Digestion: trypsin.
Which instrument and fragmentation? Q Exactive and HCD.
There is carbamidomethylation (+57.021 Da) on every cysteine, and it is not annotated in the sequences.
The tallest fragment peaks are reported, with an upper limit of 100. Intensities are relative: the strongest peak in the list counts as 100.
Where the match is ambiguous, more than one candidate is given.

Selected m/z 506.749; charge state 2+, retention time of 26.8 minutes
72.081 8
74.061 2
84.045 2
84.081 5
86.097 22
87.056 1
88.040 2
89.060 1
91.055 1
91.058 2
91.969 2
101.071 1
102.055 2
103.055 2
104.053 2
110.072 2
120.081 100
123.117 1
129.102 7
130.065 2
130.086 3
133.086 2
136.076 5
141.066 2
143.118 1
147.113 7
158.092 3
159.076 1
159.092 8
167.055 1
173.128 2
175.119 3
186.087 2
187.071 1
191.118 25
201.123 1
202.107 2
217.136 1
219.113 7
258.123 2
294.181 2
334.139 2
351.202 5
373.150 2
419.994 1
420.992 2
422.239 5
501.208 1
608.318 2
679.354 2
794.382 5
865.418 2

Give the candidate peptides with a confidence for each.
FADAWAGFK
Estimated confidence: near certain, 99%

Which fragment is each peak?
mz,ion
84.081,immonium K-NH3
88.040,immonium D
120.081,immonium F
129.102,y1-H2O
130.086,y1-NH3
147.113,y1
159.076,AD-CO internal
159.092,immonium W
187.071,AD internal
191.118,a2
219.113,b2
258.123,AW internal
294.181,y2
334.139,b3
351.202,y3
373.150,DAW internal
422.239,y4
608.318,y5
679.354,y6
794.382,y7
865.418,y8